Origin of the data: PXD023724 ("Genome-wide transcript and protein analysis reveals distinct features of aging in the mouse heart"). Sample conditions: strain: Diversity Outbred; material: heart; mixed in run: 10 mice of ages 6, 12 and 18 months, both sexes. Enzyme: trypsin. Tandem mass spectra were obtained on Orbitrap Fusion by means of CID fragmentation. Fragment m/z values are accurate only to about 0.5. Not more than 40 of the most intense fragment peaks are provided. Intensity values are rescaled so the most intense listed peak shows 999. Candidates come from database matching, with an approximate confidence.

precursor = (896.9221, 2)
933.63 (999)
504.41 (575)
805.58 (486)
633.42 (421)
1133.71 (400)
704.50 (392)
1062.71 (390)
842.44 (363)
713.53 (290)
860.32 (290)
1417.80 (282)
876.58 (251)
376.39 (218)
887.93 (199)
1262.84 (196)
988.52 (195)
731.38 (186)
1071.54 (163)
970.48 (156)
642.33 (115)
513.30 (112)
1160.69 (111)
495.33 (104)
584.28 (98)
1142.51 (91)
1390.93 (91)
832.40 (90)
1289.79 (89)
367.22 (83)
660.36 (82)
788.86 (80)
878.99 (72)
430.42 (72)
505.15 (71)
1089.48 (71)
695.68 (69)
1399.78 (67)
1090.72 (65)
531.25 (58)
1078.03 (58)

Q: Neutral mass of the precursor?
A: Mass (neutral) 1791.830 Da, computed as (m/z − 1.00728) × 2.

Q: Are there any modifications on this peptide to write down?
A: Yes. On the peptide: a TMT 6/10/11-plex tag on K17.

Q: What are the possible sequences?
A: ESGEGAEAEGATAEGAK[TMT6plex]
Assignment confidence: firm, 99%

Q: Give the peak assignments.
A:
y1 +K[TMT6plex] 376.39
y3 +GA 504.41
y4 +E 633.42
y5 +A 704.50
y6 +T 805.58
y7 +A 876.58
y8 +G 933.63
y9 +E 1062.71
y10 +A 1133.71
y11 +E 1262.84
y13 +GA 1390.93
y15(2+) +GE 788.86
b6 531.25
b7 +E 660.36
b8 +A 731.38
b9 +E 860.32
b11 +GA 988.52
b12 +T 1089.48
b13 +A 1160.69
b16 +EGA 1417.80
y2-NH3 430.42
b6-H2O 513.30
b7-H2O 642.33
b9-H2O 842.44
b11-H2O 970.48
b12-H2O 1071.54
b13-H2O 1142.51
b16-H2O 1399.78
a9 or y16(2+) 832.40
precursor-H2O(2+) 887.93

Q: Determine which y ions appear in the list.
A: y1, y3, y4, y5, y6, y7, y8, y9, y10, y11, y13 and y15.